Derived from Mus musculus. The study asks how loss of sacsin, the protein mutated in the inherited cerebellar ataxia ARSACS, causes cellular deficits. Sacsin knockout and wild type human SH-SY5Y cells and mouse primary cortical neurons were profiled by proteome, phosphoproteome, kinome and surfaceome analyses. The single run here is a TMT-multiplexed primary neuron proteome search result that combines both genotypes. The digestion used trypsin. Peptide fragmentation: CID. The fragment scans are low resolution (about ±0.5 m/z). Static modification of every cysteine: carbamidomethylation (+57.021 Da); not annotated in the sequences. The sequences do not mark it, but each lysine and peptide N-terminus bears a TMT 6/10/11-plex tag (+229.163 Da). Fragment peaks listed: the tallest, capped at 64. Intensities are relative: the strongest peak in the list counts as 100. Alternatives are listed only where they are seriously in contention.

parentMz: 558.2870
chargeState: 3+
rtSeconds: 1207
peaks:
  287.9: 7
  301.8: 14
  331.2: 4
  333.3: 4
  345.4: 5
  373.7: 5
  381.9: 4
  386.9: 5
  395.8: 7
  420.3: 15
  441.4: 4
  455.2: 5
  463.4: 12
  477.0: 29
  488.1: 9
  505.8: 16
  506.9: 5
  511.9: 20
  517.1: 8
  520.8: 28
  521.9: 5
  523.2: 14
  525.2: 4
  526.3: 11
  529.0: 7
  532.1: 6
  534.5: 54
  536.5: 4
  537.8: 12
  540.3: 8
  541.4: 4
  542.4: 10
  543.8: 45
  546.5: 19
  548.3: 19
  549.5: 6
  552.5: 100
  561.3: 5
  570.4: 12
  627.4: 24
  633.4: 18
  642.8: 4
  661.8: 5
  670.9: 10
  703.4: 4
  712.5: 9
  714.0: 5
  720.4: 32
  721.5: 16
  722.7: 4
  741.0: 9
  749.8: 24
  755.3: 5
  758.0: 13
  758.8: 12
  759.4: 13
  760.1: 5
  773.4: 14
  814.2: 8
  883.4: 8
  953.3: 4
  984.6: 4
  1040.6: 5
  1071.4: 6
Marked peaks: y3 (333.3), y4 (420.3), y5 (534.5), y6 (633.4), y7 (720.4), y8 (883.4), y9 (984.6), y10 (1071.4), y10^2 (536.5), b3^2 (301.8), b4^2 (345.4), b5^2 (395.8), b7 (1040.6), b7^2 (520.8), b8^2 (570.4), b9^2 (627.4), b10^2 (670.9), b12^2 (749.8), b5-17 (773.4), b7-18^2 (511.9), b11-18^2 (712.5), b12-18^2 (741.0), precursor-18^3 (552.5)
What it could be:
1. RSESTYSVNSTGR (confidence 0.99)
Modified residues: only the fixed ones | Monoisotopic mass: 1671.8379 Da | Cleavages seen: 9 of 12 | Protein match: Microtubule-associated tyrosine carboxypeptidase 1 (Matcap1, Q810A5) | Residues: 79-91 | Protein's organism: Mus musculus | Order not shown by the fragments: R1-E3, T11-G12